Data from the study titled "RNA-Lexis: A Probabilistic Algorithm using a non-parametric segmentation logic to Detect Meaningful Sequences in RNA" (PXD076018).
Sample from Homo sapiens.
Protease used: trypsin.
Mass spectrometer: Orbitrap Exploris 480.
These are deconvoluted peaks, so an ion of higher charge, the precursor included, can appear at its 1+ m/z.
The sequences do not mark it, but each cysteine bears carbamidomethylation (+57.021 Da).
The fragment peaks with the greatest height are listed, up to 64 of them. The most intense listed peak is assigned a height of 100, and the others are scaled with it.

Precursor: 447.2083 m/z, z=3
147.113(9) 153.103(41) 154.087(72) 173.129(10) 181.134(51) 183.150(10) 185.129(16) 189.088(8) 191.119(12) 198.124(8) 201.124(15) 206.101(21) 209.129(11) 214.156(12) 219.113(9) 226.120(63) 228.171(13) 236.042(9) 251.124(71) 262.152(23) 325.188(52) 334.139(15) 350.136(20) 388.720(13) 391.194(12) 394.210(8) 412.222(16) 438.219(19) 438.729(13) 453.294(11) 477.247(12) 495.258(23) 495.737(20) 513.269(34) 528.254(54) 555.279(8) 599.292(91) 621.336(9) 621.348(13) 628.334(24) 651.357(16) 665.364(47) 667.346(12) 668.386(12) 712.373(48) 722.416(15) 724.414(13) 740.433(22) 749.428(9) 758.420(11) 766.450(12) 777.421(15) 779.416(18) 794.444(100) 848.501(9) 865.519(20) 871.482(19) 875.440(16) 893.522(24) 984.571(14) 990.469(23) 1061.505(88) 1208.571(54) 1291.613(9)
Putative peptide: MFADYLAHESR
Assignment confidence: 99%
Theoretical neutral mass: 1338.6027 Da
Precursor error: +0.3 ppm
Share of listed intensity explained: 35%
Bonds covered: 9 of 10
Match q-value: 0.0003
Protein: Coatomer subunit epsilon (COPE, O14579)
Location: 86-96
Neutral mass: 1338.603 Da
Interpreted peaks:
251.124	a2
262.152	y2
334.139	int FAD
350.136	int ADY
391.194	y3
438.219	y7++
495.737	y8++
528.254	y4
599.292	y5
712.373	y6
875.440	y7
990.469	y8
1061.505	y9
1208.571	y10